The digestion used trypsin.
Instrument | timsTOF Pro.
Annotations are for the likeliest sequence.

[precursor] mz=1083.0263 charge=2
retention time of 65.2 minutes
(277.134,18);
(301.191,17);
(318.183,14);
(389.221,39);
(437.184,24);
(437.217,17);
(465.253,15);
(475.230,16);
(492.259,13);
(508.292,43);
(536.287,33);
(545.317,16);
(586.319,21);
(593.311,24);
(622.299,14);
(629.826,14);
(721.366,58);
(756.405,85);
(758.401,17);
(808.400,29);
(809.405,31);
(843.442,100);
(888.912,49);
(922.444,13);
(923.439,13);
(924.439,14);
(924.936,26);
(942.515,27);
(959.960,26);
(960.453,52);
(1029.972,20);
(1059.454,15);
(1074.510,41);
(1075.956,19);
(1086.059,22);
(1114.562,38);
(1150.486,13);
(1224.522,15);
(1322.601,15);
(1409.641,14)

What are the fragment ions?
ion	m/z
y3	301.19
y5	545.32
y7	756.41
y8	843.44
y9	942.52
y11	1114.56
y12^2+	622.30
y17^2+	888.91
y18^2+	924.44
y19^2+	959.96
b3	318.18
b4	389.22
b5	536.29
b6	593.31
b7	721.37
b8	808.40
b9	922.44
b13	1322.60
b14	1409.64
a5	508.29
p-NH3^2+	1074.51
b9 isotope	923.44
y18^2+ isotope	924.94

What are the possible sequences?
1. FVAAFGQSNEGDVSPNLMGPK (secure)

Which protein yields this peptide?
Neutral ceramidase (EDS130_LOCUS17064, A0A814JVM6, Adineta ricciae), residues 268 to 288; it is shared, with other genes numbering 6.

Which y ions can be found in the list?
y3, y5, y7, y8, y9, y11, y12, y17, y18 and y19.

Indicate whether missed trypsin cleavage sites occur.
No, none.

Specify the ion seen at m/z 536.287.
mz=536.287; ion=b5; description=the first 5 residues (FVAAF), charge 1+